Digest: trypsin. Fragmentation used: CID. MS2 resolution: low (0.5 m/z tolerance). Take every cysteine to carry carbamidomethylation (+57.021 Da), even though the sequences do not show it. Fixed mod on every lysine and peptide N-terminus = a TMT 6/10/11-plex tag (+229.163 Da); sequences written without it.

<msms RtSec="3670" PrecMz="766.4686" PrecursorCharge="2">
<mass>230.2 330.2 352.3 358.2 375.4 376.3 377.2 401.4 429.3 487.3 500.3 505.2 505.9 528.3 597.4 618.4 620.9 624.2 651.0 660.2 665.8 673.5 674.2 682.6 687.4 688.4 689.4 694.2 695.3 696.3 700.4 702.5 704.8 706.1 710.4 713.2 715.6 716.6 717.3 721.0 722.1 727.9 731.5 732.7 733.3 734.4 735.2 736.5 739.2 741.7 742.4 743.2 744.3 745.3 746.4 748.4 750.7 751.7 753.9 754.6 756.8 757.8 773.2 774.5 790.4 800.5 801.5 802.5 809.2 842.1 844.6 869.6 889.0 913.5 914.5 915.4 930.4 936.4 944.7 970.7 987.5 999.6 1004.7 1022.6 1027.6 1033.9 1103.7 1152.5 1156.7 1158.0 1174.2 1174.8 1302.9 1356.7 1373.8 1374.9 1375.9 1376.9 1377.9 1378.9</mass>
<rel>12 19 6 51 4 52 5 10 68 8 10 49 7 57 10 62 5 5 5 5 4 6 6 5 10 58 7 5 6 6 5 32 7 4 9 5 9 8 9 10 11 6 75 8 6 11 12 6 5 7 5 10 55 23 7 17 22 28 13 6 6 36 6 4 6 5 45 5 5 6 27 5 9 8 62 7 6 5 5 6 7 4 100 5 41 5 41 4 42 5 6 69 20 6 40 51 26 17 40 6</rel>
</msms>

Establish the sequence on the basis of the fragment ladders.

The precursor has m/z 766.4686 and charge 2+, which gives a neutral mass of 1530.923 Da.

Stepping through the y ions from the C-terminus, beginning from water plus a proton (19.018):
y1 376.3: +357.3 = K(+229.16)
y2 505.2: +128.9 = E
y3 618.4: +113.2 = L/I
y4 731.5: +113.1 = L/I
y5 844.6: +113.1 = L/I
y6 1004.7: +160.1 = C(+57.02)
y7 1103.7: +99.0 = V
y8 1174.8: +71.1 = A
Subtract the last y ion from the whole peptide (MH+): 357.1 = Q with the terminal +229.16

b ions read from the N-terminal end; the starting point is a proton (1.007):
b1 358.2: +357.2 = Q with the terminal +229.16
b2 429.3: +71.1 = A
b3 528.3: +99.0 = V
b4 688.4: +160.1 = C(+57.02)
b5 801.5: +113.1 = L/I
b6 914.5: +113.0 = L/I
b7 1027.6: +113.1 = L/I
b8 1156.7: +129.1 = E
From the last b ion up to MH+ less water: 357.2 = K(+229.16)

Matched peptide: QAVCILIEK. Calculated mass: 1530.921 Da. Caveat: nothing in these steps tells L from I.

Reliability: 99%
Annotated peaks: a1 at 330.2 | b1 at 358.2 | y1 at 376.3 | y1 M+1 at 377.2 | a2 at 401.4 | b2 at 429.3 | y2-H2O at 487.3 | a3 at 500.3 | y2 at 505.2 | b3 at 528.3 | y3 at 618.4 | b4 at 688.4 | b4 M+1 at 689.4 | y4 at 731.5 | y4 M+1 at 732.7 | precursor-H2O^2+ at 757.8 | b5 at 801.5 | b5 M+1 at 802.5 | y5 at 844.6 | b6 at 914.5 | b6 M+1 at 915.4 | y6 at 1004.7 | b7 at 1027.6 | y7 at 1103.7 | b8 at 1156.7 | y8 at 1174.8